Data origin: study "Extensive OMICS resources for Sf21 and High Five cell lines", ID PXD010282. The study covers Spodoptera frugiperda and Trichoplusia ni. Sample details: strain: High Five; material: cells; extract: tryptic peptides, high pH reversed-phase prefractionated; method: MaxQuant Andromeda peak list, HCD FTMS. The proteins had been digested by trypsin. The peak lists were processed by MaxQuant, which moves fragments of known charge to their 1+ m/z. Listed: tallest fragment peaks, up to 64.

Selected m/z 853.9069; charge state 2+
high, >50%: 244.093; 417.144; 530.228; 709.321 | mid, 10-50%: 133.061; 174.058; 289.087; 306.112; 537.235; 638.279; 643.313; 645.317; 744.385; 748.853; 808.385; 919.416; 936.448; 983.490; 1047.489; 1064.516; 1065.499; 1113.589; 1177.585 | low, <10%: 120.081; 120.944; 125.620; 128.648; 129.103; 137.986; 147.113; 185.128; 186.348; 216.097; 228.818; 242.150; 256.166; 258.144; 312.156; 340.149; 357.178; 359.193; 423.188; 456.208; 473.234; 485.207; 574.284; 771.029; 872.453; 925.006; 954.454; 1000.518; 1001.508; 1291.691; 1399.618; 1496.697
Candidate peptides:
1) [Acetyl]-MDQLLQQVATNM[Oxidation]EK (prob. 0.99)
Molecular formula: C70H119N19O26S2; Monoisotopic mass: 1705.8015 Da; Matched intensity: 81%; Cleavages seen: 12 of 13; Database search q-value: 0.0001; Protein match: Thioredoxin domain-containing protein 9 (LOC113491665, A0A7E5V8D0); Species: Trichoplusia ni; Order not fixed by the main ion series: M12-E13
Assigned peaks: 147.11 [y1], 423.19 [y3], 537.24 [y4], 638.28 [y5], 709.32 [y6], 808.39 [y7], 936.45 [y8], 1064.52 [y9], 1177.59 [y10], 174.06 [b1], 289.09 [b2], 417.14 [b3], 530.23 [b4], 643.31 [b5], 129.10 [y1-H2O], 258.14 [y2-H2O], 359.19 [y3-CH4SO], 473.23 [y4-CH4SO], 574.28 [y5-CH4SO], 645.32 [y6-CH4SO], 744.39 [y7-CH4SO], 872.45 [y8-CH4SO], 919.42 [y8-NH3], 1047.49 [y9-NH3], 1113.59 [y10-CH4SO], 1496.70 [b13-CH4SO], 216.10 [int TN], 242.15 [int QL], 244.09 [int DQ], 357.18 [int DQL]